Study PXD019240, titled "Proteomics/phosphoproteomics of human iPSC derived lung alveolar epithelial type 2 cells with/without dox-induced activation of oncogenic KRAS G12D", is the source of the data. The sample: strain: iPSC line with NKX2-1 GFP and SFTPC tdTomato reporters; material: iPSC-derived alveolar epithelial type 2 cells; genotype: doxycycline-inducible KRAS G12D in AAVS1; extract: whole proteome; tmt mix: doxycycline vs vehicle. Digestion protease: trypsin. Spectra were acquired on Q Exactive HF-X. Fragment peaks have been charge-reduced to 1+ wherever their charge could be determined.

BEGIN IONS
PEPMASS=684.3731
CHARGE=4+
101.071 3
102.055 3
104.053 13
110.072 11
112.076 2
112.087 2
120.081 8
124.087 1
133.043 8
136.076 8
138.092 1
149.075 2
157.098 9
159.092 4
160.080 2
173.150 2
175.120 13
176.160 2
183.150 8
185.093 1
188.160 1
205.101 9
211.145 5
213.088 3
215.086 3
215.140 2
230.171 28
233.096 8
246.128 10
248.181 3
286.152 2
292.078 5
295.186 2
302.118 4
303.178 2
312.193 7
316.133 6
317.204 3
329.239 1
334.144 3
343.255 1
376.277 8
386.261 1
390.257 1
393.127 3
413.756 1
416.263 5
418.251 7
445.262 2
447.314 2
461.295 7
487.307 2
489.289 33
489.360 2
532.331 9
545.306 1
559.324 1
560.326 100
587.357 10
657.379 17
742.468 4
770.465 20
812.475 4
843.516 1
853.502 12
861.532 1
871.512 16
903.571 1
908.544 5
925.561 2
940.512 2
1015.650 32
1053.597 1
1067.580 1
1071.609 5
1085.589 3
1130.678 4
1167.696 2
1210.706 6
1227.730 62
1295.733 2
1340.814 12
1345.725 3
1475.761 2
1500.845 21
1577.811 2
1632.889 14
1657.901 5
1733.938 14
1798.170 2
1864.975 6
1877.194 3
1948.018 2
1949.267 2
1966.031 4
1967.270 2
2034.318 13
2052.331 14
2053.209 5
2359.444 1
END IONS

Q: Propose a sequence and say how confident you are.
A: [TMT6plex]-STAAPLTMTMC[Carbamidomethyl]LPDLK[TMT6plex]EIQR (very high)

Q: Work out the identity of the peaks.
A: {"imm. Q": 101.071, "imm. E": 102.055, "imm. M": 104.053, "imm. R-NH3": 112.087, "imm. C(cam)": 133.043, "y1": 175.120, "int(PL-CO)": 183.150, "int(PD-CO)": 185.093, "int(TM-CO)": 205.101, "int(PL)": 211.145, "int(PD)": 213.088, "int(TM-H2O)": 215.086, "int(LT)": 215.140, "intact tag": 230.171, "int(TM)": 233.096, "y2-NH3": 286.152, "int(MC[Carbamidomethyl])": 292.078, "y2": 303.178, "int(PLT)": 312.193, "int(TMT-H2O)": 316.133, "b1": 317.204, "int(TMT)": 334.144, "a2": 390.257, "int(TMC[Carbamidomethyl])": 393.127, "y3": 416.263, "b2": 418.251, "a3": 461.295, "int(K[TMT6plex]E)": 487.307, "b3": 489.289, "a4": 532.331, "y4": 545.306, "b4": 560.326, "b5": 657.379, "a6": 742.468, "b6": 770.465, "int(PDLK[TMT6plex]E)": 812.475, "a7": 843.516, "b7-H2O": 853.502, "b7": 871.512, "int(PDLK[TMT6plex]EI)": 925.561, "y6": 1015.650, "b9-H2O": 1085.589, "y7": 1130.678, "y8-NH3": 1210.706, "y8": 1227.730, "y9": 1340.814, "y10": 1500.845}

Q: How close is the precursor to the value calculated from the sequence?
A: 0.0 ppm, based on a calculated m/z of 684.3731.

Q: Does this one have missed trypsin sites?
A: 1, namely after K16.